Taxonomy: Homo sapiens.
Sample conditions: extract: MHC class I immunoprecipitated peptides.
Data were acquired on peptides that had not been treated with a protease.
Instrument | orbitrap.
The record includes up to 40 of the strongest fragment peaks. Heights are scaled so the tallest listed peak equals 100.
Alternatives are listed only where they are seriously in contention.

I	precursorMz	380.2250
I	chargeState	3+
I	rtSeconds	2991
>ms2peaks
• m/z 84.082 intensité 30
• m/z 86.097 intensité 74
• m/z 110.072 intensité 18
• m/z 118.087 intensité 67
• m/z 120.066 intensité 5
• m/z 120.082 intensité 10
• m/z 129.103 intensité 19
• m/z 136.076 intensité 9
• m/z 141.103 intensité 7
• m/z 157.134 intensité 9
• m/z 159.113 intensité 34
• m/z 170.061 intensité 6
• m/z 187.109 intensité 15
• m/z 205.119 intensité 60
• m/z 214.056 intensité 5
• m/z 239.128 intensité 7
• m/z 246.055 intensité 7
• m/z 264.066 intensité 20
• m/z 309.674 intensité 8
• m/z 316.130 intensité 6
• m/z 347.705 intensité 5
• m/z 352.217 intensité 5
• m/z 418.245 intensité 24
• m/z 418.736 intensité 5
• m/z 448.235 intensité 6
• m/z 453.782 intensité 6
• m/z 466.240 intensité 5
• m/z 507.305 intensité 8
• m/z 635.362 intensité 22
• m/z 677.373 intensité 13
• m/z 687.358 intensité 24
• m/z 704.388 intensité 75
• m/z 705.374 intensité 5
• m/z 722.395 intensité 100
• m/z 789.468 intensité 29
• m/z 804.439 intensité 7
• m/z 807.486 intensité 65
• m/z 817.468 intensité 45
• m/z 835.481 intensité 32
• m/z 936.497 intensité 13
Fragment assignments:
| m/z | ion |
|---|---|
| 118.087 | y1 +V |
| 205.119 | y2 +S |
| 507.305 | b4 |
| 635.362 | b6 +AG |
| 722.395 | b7 +S |
| 835.481 | b8 +L |
| 418.245 | b8^2 |
| 187.109 | y2-18 |
| 309.674 | b6-17^2 |
| 704.388 | b7-18 |
| 705.374 | b7-17 |
| 817.468 | b8-18 |
| 807.486 | a8 |
| 84.082 | immonium K-17 |
| 86.097 | immonium L/I |
| 110.072 | immonium H |
Potential peptides:
1) KQLHAGSLVSV (99%)
Formula: C50H87N15O15
Error: +2.2 ppm
Backbone bonds with an ion: 6 of 10
Protein: Mitofusin-2 (MFN2, O95140)
Neutral mass: 1137.653 Da